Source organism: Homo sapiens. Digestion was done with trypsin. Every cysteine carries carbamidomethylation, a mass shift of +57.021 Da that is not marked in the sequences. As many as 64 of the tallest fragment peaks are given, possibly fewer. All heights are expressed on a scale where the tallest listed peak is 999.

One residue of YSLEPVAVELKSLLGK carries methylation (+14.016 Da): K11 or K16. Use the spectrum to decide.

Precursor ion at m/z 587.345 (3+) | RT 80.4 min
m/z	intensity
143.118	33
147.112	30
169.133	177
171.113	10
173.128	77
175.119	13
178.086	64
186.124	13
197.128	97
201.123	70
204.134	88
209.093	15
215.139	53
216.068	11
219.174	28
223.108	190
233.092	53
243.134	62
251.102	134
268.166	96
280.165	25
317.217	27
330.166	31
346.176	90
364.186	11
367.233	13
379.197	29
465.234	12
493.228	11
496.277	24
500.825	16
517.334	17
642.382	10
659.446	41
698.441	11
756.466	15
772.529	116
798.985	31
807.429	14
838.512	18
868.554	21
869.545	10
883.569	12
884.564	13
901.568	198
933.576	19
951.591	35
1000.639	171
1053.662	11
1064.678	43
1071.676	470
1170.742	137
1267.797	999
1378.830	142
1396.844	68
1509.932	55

Position of the modification: K11. Written out: YSLEPVAVELK(+14.02)SLLGK. K11 accounts for y1 at 147.112, y2 at 204.134 and y3 at 317.217, which K16 cannot do.

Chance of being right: 90%
Ion assignments: 1267.797 = y12, 1071.676 = y10, 901.568 = y8, 223.108 = a2, 169.133 = internal PV-28, 1000.639 = y9, 1378.830 = y13-18, 1170.742 = y11, 251.102 = b2, 772.529 = y7, 197.128 = internal PV, 268.166 = internal PVA, 346.176 = b3-18, 204.134 = y2, 173.128 = internal SL-28, 201.123 = internal SL, 1396.844 = y13, 243.134 = internal LE, 1509.932 = y14, 233.092 = b2-18, 215.139 = internal LE-28, 659.446 = y6, 143.118 = internal VA-28, 330.166 = internal SLE, 798.985 = y15^2, 147.112 = y1, 317.217 = y3, 496.277 = internal PVAVE, 517.334 = y5, 500.825 = y9^2, 186.124 = y2-18, 367.233 = internal PVAV, 884.564 = y8-18 M+1, 883.569 = y8-18, 465.234 = a4, 493.228 = b4, 364.186 = b3, 1053.662 = y10-18, 171.113 = internal VA